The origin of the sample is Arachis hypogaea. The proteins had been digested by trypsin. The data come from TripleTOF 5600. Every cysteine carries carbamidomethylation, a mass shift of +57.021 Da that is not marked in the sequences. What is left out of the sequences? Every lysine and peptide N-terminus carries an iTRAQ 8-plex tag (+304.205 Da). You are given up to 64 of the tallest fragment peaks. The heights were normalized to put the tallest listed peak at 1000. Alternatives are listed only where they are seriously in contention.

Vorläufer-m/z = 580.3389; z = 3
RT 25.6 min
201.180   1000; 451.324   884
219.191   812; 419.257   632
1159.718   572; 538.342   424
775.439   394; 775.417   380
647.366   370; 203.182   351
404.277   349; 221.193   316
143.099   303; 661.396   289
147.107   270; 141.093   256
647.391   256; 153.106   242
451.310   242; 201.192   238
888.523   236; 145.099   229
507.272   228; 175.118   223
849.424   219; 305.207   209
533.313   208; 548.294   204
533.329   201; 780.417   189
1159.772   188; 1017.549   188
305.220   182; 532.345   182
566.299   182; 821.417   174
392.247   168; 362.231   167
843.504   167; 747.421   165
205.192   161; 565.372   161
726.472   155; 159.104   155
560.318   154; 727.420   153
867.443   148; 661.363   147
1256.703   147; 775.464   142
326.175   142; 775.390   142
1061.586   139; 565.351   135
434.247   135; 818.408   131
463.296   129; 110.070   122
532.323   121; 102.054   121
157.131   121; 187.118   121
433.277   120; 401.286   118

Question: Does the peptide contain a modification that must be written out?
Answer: No, nothing to report.

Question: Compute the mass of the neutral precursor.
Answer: Neutral mass: 1737.995 Da; formula: (m/z − 1.00728) × 3.

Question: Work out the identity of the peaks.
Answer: 451.324 [y1], 538.342 [y2], 419.257 [b1], 532.345 [b2], 647.366 [b3], 775.417 [b4], 888.523 [b5], 1017.549 [b6], 102.054 [E immonium]

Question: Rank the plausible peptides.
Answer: NLDQLEALSK 99%

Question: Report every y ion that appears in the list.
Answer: y1 and y2.